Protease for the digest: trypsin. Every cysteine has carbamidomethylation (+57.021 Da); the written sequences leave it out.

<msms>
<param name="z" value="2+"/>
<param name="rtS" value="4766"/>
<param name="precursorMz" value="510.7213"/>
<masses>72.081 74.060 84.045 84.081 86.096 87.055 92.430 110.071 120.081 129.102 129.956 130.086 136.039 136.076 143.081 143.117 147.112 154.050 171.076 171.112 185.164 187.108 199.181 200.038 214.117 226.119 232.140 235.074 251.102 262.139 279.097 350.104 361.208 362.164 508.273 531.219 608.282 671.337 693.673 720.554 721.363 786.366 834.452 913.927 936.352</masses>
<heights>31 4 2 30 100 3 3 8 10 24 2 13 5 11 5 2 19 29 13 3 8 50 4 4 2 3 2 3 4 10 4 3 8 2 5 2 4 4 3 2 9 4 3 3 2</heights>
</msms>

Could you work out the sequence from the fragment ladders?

Charge 2+ and m/z 510.7213 put the neutral mass of the precursor at 1019.428 Da.

y ions in order from the C-terminus, measured from water plus a proton (19.018):
y1 147.112: +128.094 = K
y2 262.139: +115.027 = D
y3 361.208: +99.069 = V
y4 508.273: +147.065 = F
y5 671.337: +163.064 = Y
y6 786.366: +115.029 = D
MH+ minus the last y ion: 234.07 = a gap that could be M(+15.99) + S

b fragments, read from the N-terminus, starting with one proton (1.007):
b2 235.074: +234.067 = a gap that could be M(+15.99) + S
b3 350.104: +115.030 = D

These singly charged ions give only part of the sequence: <gap 234.067>DYFVDK.

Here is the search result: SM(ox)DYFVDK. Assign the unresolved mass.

Gap 234.067 -> SM(ox) (234.067)
Its calculated mass is 1019.427 Da, and the precursor gives 1019.428.

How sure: 99%
Fragment ions:
72.081  imm(V)
84.081  imm(K-NH3)
120.081  imm(F)
129.102  y1-H2O
130.086  y1-NH3
136.076  imm(Y)
147.112  y1
171.076  b2-CH4SO
235.074  b2
262.139  y2
350.104  b3
361.208  y3
508.273  y4
671.337  y5
786.366  y6